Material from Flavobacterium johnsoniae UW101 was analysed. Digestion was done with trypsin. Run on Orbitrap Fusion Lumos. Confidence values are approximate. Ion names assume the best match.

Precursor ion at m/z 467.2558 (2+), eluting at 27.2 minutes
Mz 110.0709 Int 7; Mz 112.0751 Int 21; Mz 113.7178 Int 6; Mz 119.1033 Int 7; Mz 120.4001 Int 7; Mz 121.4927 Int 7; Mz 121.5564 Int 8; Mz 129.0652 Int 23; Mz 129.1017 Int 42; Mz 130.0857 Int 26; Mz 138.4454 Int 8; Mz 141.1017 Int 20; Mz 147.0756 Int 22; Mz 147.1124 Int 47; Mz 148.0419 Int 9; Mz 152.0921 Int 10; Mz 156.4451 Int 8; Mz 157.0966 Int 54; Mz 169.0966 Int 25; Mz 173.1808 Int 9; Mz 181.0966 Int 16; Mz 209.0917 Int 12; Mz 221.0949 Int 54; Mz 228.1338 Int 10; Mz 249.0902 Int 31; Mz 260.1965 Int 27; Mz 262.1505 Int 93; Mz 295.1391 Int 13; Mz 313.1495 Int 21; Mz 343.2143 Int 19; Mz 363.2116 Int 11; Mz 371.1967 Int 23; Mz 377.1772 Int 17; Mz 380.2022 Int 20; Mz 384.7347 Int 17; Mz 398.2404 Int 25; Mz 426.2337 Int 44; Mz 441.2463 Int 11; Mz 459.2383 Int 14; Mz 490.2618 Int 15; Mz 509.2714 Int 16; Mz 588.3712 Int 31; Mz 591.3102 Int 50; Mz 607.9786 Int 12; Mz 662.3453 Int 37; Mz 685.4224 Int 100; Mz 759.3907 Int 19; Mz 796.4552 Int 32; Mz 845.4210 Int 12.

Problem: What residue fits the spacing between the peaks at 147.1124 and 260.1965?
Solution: The gap comes to 113.0841. The residue that fits is leucine or isoleucine (L/I), residue mass 113.0841.

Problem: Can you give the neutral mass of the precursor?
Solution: Evaluating 2 × (m/z − 1.00728) gives 932.497 Da.

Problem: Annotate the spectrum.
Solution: 147.11 [y1+], 260.20 [y2+], 588.37 [y5+], 685.42 [y6+], 343.21 [y6++], 249.09 [b2+], 129.10 [y1-H2O+], 130.09 [y1-NH3+], 384.73 [y7-H2O++], 221.09 [a2+], 295.14 [int PTN-H2O], 313.15 [int PTN], 426.23 [int PTNI]

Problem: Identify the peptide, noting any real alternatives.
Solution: M(+15.99)TPTNILK 95%

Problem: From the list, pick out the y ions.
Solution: y1, y2, y5 and y6.

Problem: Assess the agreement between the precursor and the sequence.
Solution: That is an error of -3.3 ppm, since the calculated m/z is 467.2573.